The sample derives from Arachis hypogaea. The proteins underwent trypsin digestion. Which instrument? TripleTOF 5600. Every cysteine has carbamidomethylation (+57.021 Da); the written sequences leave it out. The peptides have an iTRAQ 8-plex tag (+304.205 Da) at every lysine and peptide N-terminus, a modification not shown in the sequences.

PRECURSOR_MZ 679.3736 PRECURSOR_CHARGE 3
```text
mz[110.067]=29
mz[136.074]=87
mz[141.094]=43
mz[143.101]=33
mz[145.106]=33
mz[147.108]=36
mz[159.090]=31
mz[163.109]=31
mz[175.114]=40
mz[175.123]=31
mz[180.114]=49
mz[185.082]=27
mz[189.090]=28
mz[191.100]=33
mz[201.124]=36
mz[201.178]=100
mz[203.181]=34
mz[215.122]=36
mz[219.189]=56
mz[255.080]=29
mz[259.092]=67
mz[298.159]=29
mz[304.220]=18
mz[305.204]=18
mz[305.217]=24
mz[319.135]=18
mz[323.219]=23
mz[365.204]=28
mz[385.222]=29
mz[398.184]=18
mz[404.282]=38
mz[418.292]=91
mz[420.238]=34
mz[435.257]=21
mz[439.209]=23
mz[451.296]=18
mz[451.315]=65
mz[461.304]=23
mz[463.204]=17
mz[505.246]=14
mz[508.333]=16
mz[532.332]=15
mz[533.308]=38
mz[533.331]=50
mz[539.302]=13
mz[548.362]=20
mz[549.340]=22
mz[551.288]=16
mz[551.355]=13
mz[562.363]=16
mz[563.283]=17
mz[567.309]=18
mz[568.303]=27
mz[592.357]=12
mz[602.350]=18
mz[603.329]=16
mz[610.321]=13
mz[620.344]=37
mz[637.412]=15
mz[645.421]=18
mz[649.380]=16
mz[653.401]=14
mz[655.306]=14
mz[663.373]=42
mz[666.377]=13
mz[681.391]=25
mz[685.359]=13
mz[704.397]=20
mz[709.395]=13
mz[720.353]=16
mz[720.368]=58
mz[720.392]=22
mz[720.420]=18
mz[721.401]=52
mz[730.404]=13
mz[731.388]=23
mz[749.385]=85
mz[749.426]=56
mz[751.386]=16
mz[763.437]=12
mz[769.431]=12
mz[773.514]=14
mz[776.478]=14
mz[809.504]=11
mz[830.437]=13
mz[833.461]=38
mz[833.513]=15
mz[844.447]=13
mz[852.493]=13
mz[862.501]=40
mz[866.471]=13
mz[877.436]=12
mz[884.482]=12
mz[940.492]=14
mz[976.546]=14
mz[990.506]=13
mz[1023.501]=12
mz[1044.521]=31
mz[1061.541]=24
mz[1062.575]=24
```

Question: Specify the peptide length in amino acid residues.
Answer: The peptide is 15 residues long.

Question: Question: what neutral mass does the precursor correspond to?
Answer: 2035.099 Da. Working: subtract the proton mass 1.00728 from the m/z, then multiply by 3.

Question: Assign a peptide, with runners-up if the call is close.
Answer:
#1 LN[+0.9840]SELLNNLGNFINR	0.95

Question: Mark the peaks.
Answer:
ion	m/z
y1	175.11
y6	720.37
y7	833.46
y9	1061.54
b1	418.29
b2	533.33
b3	620.34
b4	749.39
y3-NH3	385.22
y9-NH3	1044.52
b3-H2O	602.35
b3-NH3	603.33
b4-H2O	731.39
b5-H2O	844.45
a3	592.36

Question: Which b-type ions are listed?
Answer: b1, b2, b3 and b4.

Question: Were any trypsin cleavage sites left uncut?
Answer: No.

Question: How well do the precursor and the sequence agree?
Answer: Error -0.8 ppm vs. calculated m/z 679.3741.